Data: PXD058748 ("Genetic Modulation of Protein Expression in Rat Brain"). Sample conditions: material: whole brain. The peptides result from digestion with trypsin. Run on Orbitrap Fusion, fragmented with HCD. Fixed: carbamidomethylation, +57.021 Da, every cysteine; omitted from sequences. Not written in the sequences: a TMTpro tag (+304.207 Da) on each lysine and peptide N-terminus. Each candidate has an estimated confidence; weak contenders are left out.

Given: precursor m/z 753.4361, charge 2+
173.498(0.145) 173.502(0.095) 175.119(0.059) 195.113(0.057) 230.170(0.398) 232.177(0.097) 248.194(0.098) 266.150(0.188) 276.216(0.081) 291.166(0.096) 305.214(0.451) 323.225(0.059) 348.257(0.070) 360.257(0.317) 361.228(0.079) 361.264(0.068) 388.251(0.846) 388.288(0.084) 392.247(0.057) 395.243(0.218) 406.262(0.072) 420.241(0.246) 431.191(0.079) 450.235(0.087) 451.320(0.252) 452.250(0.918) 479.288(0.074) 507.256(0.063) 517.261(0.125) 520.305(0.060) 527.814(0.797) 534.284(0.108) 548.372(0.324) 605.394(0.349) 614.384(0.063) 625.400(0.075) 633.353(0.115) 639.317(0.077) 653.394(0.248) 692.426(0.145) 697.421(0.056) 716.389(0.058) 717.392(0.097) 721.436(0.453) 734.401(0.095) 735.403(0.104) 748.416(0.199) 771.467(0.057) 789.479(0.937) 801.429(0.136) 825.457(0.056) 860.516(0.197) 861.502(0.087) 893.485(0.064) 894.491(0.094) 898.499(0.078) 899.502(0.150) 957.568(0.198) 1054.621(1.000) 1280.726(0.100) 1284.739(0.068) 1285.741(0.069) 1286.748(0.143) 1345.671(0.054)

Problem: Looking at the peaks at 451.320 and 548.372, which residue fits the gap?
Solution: That is a gap of 97.052, so it matches proline (P) (residue mass 97.053).

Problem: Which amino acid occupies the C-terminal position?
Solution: K, that is, lysine.

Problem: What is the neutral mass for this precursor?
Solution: 1504.858 Da. Working: subtract the proton mass 1.00728 from the m/z, then multiply by 2.

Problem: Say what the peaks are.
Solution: 451.320 is y1, 548.372 is y2, 605.394 is y3, 692.426 is y4, 789.479 is y5, 395.243 is y5++, 860.516 is y6, 957.568 is y7, 479.288 is y7++, 1054.621 is y8, 527.814 is y8++, 452.250 is b1, 717.392 is b4, 771.467 is y5-H2O, 653.394 is b4-CH4SO, 721.436 is parent-CH4SO++, 195.113 is PP internal, 266.150 is PPA internal, 450.235 is PPAPS internal, 507.256 is PPAPSG internal, 305.214 is whole tag

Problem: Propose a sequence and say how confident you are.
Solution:
1. M[Oxidation]PPAPSGPK (99%)

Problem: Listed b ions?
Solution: b1 and b4.

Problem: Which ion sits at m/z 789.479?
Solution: At m/z 789.479: y5, corresponding to the last 5 residues (PSGPK), charge 1+.